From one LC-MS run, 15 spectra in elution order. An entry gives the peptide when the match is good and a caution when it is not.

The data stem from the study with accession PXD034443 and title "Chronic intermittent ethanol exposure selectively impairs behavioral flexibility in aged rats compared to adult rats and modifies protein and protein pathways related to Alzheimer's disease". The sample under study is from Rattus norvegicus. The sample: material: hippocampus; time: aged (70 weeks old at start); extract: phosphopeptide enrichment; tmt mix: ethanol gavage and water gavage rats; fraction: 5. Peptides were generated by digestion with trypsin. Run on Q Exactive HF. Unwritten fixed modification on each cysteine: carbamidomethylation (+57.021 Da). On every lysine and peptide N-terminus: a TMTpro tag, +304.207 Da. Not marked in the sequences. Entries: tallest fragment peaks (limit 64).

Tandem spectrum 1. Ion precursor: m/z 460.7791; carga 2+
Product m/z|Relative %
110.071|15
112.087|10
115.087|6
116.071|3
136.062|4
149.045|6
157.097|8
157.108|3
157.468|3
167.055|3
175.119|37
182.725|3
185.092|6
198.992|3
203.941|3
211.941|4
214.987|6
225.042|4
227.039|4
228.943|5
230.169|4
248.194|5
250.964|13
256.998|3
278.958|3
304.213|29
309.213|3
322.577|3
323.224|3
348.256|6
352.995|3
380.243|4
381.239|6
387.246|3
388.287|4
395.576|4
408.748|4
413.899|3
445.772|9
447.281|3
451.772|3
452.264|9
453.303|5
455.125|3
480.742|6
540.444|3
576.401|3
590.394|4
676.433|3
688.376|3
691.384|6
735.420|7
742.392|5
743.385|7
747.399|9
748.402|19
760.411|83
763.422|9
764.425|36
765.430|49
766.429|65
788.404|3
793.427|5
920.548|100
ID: unidentified

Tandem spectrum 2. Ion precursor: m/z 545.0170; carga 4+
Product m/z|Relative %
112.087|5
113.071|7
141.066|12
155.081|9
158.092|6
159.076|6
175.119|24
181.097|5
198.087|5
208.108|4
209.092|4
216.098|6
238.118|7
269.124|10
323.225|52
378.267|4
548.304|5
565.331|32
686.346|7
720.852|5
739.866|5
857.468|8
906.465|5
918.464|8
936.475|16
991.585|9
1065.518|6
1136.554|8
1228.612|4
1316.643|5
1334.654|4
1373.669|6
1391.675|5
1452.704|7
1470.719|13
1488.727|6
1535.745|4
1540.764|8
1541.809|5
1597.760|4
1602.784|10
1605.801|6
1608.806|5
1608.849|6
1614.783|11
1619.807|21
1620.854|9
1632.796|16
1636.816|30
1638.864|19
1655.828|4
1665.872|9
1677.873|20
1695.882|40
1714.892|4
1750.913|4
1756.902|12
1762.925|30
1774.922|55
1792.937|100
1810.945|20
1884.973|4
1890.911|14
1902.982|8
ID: ASQPGPTAESQSS[Phospho]PHRR (prob. 55%); else ASQPGPTAES[Phospho]QSSPHRR (prob. 15%); else ASQPGPTAESQS[Phospho]SPHRR (prob. 15%)
The site of the modification is ambiguous.
Identified fragments (first sequence):
| m/z | ion |
|---|---|
| 112.087 | imm. R-NH3 |
| 158.092 | y1-NH3 |
| 175.119 | y1 |
| 548.304 | y4-NH3 |
| 565.331 | y4 |
| 936.475 | y8-H3PO4 |
| 1065.518 | y9-H3PO4 |
| 1136.554 | y10-H3PO4 |
| 1334.654 | y12-H3PO4 |
| 1391.675 | y13-H3PO4 |
| 1488.727 | y14-H3PO4 |

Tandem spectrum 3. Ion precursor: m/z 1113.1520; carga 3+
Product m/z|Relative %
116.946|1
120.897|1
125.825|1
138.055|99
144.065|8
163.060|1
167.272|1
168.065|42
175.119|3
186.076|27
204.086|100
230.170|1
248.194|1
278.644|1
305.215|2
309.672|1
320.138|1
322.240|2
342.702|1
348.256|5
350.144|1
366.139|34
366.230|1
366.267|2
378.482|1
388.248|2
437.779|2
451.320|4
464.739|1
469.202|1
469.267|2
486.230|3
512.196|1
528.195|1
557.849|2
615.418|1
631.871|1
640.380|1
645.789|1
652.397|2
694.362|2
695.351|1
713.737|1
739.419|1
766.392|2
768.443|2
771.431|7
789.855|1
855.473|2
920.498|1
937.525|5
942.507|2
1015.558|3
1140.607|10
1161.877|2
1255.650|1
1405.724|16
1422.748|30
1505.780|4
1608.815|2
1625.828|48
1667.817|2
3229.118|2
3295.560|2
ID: not identified

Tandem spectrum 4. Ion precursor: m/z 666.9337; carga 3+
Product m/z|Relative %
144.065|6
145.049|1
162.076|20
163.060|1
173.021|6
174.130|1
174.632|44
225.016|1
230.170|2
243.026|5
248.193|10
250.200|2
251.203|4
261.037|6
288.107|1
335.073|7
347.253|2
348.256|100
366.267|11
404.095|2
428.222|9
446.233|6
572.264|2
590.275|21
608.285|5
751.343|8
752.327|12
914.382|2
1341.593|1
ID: unknown

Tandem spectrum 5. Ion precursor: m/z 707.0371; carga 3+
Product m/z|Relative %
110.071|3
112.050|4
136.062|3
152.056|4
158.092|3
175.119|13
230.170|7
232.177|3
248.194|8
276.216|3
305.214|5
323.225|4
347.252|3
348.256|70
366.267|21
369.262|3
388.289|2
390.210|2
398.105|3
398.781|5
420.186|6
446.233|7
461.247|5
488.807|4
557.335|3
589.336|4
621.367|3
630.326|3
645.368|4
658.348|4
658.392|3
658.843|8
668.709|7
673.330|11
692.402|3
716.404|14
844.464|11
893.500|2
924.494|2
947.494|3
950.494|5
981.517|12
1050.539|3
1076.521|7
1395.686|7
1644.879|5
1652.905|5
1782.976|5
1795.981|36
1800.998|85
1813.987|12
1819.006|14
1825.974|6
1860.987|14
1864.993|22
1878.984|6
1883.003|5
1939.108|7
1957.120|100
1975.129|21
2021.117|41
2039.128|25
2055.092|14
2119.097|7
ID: KSM[Oxidation]S[Phospho]HQAAIASQR (prob. 75%); else KS[Phospho]M[Oxidation]SHQAAIASQR (prob. 15%)
The site of the modification is ambiguous.
Identified fragments (first sequence):
| m/z | ion |
|---|---|
| 110.071 | imm. H |
| 158.092 | y1-NH3 |
| 175.119 | y1 |
| 305.214 | tag ion |
| 369.262 | b1^2+ |
| 390.210 | y3 |
| 461.247 | y4 |
| 589.336 | b5-H3PO4^2+ |
| 645.368 | y6 |
| 716.404 | y7 |
| 844.464 | y8 |
| 981.517 | y9 |
| 1050.539 | y10-H3PO4 |
| 2119.097 | prec |

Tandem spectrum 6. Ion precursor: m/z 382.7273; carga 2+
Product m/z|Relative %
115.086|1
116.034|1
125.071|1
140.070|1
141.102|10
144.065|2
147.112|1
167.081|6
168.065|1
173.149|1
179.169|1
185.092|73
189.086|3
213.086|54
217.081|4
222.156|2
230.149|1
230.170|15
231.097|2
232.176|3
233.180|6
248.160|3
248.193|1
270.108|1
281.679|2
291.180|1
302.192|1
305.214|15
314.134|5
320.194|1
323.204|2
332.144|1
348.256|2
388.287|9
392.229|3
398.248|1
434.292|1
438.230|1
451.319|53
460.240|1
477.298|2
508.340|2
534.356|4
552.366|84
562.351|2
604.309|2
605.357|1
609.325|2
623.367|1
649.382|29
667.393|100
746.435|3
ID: not identified

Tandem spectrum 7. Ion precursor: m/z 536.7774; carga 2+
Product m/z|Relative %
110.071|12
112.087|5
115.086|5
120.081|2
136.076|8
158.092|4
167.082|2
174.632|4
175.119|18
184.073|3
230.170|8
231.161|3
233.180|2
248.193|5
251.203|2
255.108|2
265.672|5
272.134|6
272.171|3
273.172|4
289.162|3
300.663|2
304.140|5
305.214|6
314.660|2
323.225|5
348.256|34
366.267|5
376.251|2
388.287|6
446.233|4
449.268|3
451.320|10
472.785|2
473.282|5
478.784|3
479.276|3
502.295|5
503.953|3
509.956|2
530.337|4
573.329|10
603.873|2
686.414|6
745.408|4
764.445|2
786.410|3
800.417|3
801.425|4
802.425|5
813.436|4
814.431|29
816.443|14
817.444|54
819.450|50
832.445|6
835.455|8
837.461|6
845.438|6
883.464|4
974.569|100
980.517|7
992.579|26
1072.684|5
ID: AGS[Phospho]ALNR (prob. 85%)
Share of listed intensity explained: 18%
Identified fragments:
| m/z | ion |
|---|---|
| 112.087 | imm. R-NH3 |
| 158.092 | y1-NH3 |
| 175.119 | y1 |
| 272.134 | y2-NH3 |
| 289.162 | y2 |
| 305.214 | tag ion |
| 348.256 | a1 |
| 376.251 | b1 |
| 473.282 | y4 |
| 502.295 | b3-H3PO4 |
| 573.329 | b4-H3PO4 |
| 686.414 | b5-H3PO4 |

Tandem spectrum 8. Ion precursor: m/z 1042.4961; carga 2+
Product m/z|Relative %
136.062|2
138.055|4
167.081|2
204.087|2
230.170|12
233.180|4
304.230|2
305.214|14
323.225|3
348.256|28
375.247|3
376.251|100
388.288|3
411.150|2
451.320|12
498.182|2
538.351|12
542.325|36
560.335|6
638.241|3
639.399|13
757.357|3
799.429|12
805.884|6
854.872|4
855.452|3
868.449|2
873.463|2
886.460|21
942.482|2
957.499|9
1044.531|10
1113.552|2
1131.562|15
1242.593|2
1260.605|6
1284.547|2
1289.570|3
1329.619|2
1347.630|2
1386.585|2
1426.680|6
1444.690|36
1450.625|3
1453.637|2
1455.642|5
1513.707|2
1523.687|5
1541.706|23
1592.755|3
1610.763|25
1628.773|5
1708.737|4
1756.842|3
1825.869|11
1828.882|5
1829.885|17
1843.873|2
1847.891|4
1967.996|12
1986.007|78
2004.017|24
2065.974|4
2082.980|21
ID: APS[Phospho]PSESSASCTSK (prob. 70%); else APSPS[Phospho]ESSASCTSK (prob. 25%)
The site of the modification is ambiguous.
Identified fragments (first sequence):
| m/z | ion |
|---|---|
| 305.214 | tag ion |
| 348.256 | a1 |
| 376.251 | b1 |
| 451.320 | y1 |
| 538.351 | y2 |
| 542.325 | b3-H3PO4 |
| 639.399 | y3 |
| 757.357 | y12-H3PO4^2+ |
| 799.429 | y4 |
| 805.884 | y13-H3PO4^2+ |
| 854.872 | y13^2+ |
| 855.452 | b6-H3PO4 |
| 868.449 | y5-H2O |
| 886.460 | y5 |
| 942.482 | b7-H3PO4 |
| 957.499 | y6 |
| 1044.531 | y7 |
| 1113.552 | y8-H2O |
| 1131.562 | y8 |
| 1242.593 | y9-H2O |
| 1260.605 | y9 |
| 1329.619 | y10-H2O |
| 1347.630 | y10 |
| 1426.680 | y11-H2O |
| 1444.690 | y11 |
| 1513.707 | y12-H3PO4 |
| 1610.763 | y13-H3PO4 |
| 1708.737 | y13 |

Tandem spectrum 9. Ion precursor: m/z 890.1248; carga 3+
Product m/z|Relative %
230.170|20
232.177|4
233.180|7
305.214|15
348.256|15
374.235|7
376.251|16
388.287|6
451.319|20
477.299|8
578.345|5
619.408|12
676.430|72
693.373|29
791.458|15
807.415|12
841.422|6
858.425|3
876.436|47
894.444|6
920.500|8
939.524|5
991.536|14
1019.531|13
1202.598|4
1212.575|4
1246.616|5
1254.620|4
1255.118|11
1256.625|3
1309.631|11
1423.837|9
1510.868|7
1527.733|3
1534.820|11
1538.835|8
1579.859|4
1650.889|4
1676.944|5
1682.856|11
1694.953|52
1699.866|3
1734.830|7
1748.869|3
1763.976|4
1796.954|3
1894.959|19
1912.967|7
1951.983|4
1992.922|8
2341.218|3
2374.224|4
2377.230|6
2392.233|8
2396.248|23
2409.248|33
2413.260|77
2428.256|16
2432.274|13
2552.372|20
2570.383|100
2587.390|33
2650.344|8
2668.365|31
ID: ATTDNS[Phospho]PSSKAEDGPAK (prob. 70%); else ATTDNSPS[Phospho]SKAEDGPAK (prob. 25%)
The site of the modification is ambiguous.
Identified fragments (first sequence):
| m/z | ion |
|---|---|
| 305.214 | tag ion |
| 348.256 | a1 |
| 376.251 | b1 |
| 451.319 | y1 |
| 477.299 | b2 |
| 578.345 | b3 |
| 619.408 | y3 |
| 676.430 | y4 |
| 693.373 | b4 |
| 791.458 | y5 |
| 807.415 | b5 |
| 876.436 | b6-H3PO4 |
| 920.500 | y6 |
| 991.536 | y7 |
| 1423.837 | y8 |
| 1510.868 | y9 |
| 1579.859 | b10-H3PO4 |
| 1650.889 | b11-H3PO4 |
| 1676.944 | y11-H2O |
| 1694.953 | y11 |
| 1748.869 | b11 |
| 1763.976 | y12-H3PO4 |
| 1894.959 | b13-H3PO4 |
| 1951.983 | b14-H3PO4 |
| 1992.922 | b13 |
| 2668.365 | prec |

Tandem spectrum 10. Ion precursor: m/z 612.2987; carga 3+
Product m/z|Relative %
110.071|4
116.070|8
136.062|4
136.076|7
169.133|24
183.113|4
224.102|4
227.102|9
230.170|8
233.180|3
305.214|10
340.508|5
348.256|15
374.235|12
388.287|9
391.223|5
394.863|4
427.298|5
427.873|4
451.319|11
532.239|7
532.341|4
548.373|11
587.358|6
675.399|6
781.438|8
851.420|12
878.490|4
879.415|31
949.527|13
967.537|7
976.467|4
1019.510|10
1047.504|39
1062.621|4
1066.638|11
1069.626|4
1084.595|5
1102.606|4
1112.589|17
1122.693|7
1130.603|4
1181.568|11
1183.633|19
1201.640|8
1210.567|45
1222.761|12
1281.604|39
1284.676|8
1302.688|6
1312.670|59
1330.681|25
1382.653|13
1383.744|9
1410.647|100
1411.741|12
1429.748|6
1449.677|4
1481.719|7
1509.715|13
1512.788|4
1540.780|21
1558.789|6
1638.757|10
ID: none found

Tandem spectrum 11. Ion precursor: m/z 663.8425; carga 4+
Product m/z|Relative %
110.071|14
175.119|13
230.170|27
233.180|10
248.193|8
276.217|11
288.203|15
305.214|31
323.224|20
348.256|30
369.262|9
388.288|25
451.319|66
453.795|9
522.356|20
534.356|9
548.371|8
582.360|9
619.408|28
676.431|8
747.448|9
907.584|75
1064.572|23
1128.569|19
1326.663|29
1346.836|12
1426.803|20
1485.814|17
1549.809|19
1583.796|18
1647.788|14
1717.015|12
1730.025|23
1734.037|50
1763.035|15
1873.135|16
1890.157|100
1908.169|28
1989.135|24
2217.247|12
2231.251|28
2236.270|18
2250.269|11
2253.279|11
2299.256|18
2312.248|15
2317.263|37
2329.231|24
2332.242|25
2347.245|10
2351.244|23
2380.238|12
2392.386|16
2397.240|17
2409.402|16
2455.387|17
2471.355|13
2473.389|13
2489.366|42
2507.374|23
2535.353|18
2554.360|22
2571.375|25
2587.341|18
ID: KST[Phospho]PVRS[Phospho]PGGSTM[Oxidation]MK (prob. 70%); else KS[Phospho]TPVRS[Phospho]PGGSTM[Oxidation]MK (prob. 10%)
The site of the modification is ambiguous.
Identified fragments (first sequence):
| m/z | ion |
|---|---|
| 305.214 | tag ion |
| 369.262 | b1^2+ |
| 451.319 | y1 |
| 582.360 | y2 |
| 907.584 | b3-H3PO4 |
| 1064.572 | y8-CH4SO |
| 1128.569 | y8 |
| 1426.803 | b7-H3PO4 |
| 1549.809 | y12-H3PO4 |
| 1583.796 | y12-CH4SO |
| 1647.788 | y12 |

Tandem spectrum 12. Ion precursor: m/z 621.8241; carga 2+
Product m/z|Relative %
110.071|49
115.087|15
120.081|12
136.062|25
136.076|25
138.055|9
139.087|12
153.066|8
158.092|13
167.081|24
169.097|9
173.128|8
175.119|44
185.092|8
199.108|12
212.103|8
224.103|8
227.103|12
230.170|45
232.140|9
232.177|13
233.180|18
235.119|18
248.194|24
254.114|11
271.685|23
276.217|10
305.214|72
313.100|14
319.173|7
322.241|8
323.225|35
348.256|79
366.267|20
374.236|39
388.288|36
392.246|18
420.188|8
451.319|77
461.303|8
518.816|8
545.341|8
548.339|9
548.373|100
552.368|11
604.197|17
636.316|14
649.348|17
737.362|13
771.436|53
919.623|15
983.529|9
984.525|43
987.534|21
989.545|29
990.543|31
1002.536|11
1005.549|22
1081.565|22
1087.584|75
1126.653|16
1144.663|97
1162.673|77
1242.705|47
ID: S[Phospho]PEIISGR (prob. 85%)
Share of listed intensity explained: 13%
Identified fragments:
| m/z | ion |
|---|---|
| 158.092 | y1-NH3 |
| 175.119 | y1 |
| 232.140 | y2 |
| 305.214 | tag ion |
| 319.173 | y3 |
| 545.341 | y5 |
| 771.436 | y7 |

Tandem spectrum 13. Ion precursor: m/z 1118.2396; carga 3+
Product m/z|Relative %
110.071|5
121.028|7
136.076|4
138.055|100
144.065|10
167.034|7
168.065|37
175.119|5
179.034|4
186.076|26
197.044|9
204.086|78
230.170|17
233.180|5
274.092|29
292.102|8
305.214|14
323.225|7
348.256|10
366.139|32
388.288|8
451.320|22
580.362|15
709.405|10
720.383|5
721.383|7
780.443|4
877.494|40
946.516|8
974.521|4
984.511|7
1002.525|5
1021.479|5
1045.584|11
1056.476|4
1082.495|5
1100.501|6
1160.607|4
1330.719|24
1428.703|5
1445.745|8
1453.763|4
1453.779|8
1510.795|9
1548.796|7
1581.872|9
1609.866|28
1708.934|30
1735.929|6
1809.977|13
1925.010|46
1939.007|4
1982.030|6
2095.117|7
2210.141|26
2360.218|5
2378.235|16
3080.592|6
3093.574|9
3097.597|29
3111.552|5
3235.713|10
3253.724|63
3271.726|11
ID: none found

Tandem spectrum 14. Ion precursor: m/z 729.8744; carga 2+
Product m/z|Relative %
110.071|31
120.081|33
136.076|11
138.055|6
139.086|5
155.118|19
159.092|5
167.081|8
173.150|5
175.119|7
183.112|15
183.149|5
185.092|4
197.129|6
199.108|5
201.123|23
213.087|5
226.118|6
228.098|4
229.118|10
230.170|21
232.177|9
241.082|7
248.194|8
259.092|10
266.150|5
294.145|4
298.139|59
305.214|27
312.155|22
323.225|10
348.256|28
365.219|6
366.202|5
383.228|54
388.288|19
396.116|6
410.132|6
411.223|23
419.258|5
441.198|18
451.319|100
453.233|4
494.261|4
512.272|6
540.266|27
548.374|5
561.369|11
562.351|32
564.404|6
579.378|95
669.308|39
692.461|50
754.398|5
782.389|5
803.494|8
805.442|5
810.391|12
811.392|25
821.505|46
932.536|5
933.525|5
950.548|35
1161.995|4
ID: unknown

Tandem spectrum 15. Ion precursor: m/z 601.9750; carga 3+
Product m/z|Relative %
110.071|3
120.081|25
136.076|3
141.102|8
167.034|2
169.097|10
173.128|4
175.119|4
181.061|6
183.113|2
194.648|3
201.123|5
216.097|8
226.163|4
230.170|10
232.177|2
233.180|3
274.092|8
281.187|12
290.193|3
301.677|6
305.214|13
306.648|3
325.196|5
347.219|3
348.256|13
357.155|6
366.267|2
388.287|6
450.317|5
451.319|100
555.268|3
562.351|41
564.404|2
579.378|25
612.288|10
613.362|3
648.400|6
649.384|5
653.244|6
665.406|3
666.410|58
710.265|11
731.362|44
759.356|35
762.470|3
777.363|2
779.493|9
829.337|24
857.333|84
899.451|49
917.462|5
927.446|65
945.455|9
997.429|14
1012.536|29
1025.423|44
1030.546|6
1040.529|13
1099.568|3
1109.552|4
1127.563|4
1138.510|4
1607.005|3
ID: no confident match